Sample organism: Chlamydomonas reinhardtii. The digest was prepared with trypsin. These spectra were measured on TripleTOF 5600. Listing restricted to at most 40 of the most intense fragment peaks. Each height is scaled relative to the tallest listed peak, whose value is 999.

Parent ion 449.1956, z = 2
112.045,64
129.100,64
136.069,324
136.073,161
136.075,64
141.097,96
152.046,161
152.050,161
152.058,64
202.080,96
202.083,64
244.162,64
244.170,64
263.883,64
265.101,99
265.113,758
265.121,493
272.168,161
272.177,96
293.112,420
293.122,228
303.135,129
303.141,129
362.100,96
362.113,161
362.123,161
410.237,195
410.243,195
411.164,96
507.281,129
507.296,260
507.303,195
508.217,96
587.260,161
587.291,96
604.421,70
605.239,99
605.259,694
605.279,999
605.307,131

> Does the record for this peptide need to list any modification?
Yes. Mods: phosphorylation on S5.

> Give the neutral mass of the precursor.
The expression (m/z − 1.00728) × 2 evaluates to 896.377 Da.

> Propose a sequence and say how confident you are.
  YEPPS[Phospho]PK, probability 95%

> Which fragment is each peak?
244.16 (y2) | 411.16 (y3) | 508.22 (y4) | 605.28 (y5) | 303.14 (y5++) | 293.11 (b2) | 410.24 (y4-H3PO4) | 507.30 (y5-H3PO4) | 587.26 (y5-H2O) | 265.12 (a2) | 362.11 (int(PPS[Phospho])) | 136.08 (imm Y)